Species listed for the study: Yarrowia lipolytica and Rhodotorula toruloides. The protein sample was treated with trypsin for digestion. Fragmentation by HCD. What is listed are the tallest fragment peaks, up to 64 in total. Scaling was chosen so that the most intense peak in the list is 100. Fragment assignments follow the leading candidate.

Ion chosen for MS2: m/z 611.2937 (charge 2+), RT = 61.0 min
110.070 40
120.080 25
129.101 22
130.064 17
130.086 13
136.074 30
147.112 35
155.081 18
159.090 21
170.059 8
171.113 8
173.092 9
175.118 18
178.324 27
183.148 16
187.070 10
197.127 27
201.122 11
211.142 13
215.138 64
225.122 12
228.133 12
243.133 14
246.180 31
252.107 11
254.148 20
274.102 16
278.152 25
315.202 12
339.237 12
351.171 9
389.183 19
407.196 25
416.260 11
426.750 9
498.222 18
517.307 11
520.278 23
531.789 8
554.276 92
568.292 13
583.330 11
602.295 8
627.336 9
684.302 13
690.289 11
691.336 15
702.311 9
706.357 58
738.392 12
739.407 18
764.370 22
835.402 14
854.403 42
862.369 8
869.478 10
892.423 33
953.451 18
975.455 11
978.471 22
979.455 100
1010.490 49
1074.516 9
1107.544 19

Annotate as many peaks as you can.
{"147.11": "y1", "278.15": "y2", "407.20": "y3", "520.28": "y4", "706.36": "y5", "835.40": "y6", "892.42": "y7", "979.46": "y8", "243.13": "b2", "702.31": "b6", "129.10": "y1-H2O", "130.09": "y1-NH3", "389.18": "y3-H2O", "1074.52": "y9-H2O", "225.12": "b2-H2O", "498.22": "b5-H2O", "684.30": "b6-H2O", "215.14": "a2", "602.30": "precursor-H2O++", "274.10": "SGE internal", "159.09": "Imm-W"}

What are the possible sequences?
ELSGEWIEMK
Probability correct: 99%